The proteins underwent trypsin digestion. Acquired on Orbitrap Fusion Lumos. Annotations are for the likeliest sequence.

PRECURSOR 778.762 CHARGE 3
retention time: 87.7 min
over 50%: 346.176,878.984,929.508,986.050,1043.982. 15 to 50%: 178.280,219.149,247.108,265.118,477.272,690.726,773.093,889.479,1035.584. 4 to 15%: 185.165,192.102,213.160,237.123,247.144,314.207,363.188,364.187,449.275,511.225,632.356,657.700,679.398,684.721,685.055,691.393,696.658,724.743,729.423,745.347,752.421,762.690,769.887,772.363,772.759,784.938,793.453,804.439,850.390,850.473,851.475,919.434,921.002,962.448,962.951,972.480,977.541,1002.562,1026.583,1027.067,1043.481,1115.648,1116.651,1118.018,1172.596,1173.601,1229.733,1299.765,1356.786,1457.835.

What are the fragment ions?
363.19 = y(3), 752.42 = y(6), 889.48 = y(7), 1002.56 = y(8), 1115.65 = y(9), 1299.77 = y(11), 1356.79 = y(12), 1457.84 = y(13), 729.42 = y(13)(2+), 793.45 = y(14)(2+), 850.47 = y(15)(2+), 878.98 = y(16)(2+), 929.51 = y(17)(2+), 986.05 = y(18)(2+), 657.70 = y(18)(3+), 1035.58 = y(19)(2+), 690.73 = y(19)(3+), 265.12 = b(2), 364.19 = b(3), 477.27 = b(4), 784.94 = y(14)-NH3(2+), 1026.58 = y(19)-H2O(2+), 1027.07 = y(19)-NH3(2+), 247.11 = b(2)-H2O, 346.18 = b(3)-H2O, 921.00 = b(17)-H2O(2+), 977.54 = b(18)-H2O(2+), 237.12 = a(2), 449.28 = a(4), 772.76 = precursor-H2O(3+), 773.09 = precursor-NH3(3+), 185.17 = int. VL-CO, 213.16 = int. VL, 314.21 = int. TVL, 1116.65 = y(9) 13C

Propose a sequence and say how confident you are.
YTVLTGNQTGALLLHYLLSEK
Conf.: 0.99